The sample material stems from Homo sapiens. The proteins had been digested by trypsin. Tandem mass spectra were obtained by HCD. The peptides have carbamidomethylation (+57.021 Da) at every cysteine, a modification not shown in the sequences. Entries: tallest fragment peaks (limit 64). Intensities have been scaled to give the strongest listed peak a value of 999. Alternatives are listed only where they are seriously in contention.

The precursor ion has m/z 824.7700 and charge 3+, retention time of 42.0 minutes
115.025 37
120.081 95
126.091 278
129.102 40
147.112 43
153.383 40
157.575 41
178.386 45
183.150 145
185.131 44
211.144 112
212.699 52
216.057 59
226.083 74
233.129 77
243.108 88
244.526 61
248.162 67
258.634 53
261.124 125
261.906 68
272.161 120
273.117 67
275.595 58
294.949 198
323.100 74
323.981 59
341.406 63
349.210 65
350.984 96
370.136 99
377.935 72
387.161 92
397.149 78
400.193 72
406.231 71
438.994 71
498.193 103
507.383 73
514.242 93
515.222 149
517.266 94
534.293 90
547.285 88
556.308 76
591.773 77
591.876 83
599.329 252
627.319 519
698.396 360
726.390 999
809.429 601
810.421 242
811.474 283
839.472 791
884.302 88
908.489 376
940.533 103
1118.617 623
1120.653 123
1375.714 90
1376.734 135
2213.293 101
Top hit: RNENLVITGNNQPIVFQQGTTK with an M+1 precursor (0.40); else RNENLVITGNN(deam)QPIVFQQGTTK (0.30); else RNENLVITGN(deam)NQPIVFQQGTTK (0.10); else RNENLVITGNNQ(deam)PIVFQQGTTK (0.10)
Species: Homo sapiens; Measured neutral mass: 2471.288 Da (M+1 peak)
Labelled peaks for the leading candidate:
| m/z | ion |
|---|---|
| 120.081 | immonium F |
| 129.102 | y1-H2O |
| 147.112 | y1 |
| 183.150 | PI-CO internal |
| 211.144 | PI internal |
| 243.108 | NQ internal |
| 248.162 | y2 |
| 272.161 | ITG internal |
| 349.210 | y3 |
| 387.161 | TGNN internal |
| 400.193 | b3 |
| 406.231 | y4 |
| 514.242 | b4 |
| 517.266 | y5-NH3 |
| 534.293 | y5 |
| 547.285 | b10-H2O^2 |
| 599.329 | a5 |
| 627.319 | b5 |
| 698.396 | a6 |
| 726.390 | b6 |
| 809.429 | y7 |
| 839.472 | b7 |
| 908.489 | y8 |
| 940.533 | b8 |
| 1118.617 | y10 |